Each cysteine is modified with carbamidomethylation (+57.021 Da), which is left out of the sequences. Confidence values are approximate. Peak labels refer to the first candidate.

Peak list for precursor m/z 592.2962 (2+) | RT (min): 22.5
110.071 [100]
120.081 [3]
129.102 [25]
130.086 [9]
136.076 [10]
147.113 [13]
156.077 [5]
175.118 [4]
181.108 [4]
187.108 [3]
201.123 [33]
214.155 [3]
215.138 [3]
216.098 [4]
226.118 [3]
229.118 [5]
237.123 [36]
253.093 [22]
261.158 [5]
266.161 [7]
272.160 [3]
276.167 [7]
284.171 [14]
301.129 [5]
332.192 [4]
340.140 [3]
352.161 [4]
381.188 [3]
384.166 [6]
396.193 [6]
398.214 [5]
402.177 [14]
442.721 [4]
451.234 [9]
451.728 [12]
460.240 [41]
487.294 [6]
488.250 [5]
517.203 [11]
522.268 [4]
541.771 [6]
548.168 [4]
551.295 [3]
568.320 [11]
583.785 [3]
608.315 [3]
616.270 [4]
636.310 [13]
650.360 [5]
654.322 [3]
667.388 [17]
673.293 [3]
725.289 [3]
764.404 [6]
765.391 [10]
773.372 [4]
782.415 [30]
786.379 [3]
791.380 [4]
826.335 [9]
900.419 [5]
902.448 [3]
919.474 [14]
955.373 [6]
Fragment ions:
  147.113 y1+
  284.171 y2+
  398.214 y3+
  568.320 y5+
  667.388 y6+
  782.415 y7+
  919.474 y8+
  460.240 y8++
  541.771 y9++
  402.177 b3+
  517.203 b4+
  616.270 b5+
  673.293 b6+
  786.379 b7+
  900.419 b8+
  129.102 y1-H2O+
  130.086 y1-NH3+
  266.161 y2-H2O+
  381.188 y3-NH3+
  551.295 y5-NH3+
  650.360 y6-NH3+
  764.404 y7-H2O+
  765.391 y7-NH3+
  902.448 y8-NH3+
  451.234 y8-H2O++
  451.728 y8-NH3++
  384.166 b3-H2O+
  237.123 a2+
  583.785 precursor-NH3++
  253.093 internal HD
  301.129 internal YH
  352.161 internal HDV
  110.071 imm(H)
  136.076 imm(Y)
Ranking: {"TYHDVGLNHK": 0.99}
Theoretical neutral mass: 1182.5782 Da; Share of listed intensity explained: 74%; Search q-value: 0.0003; Taxon: Bos taurus; Neutral mass: 1182.578 Da; Termini: one end was not made by the enzyme

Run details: The specimen is from Bos taurus. Experimental condition: material: rod outer segment membranes. Proteins were cut into peptides with trypsin. Recorded with HCD fragmentation (instrument: Orbitrap Exploris 480).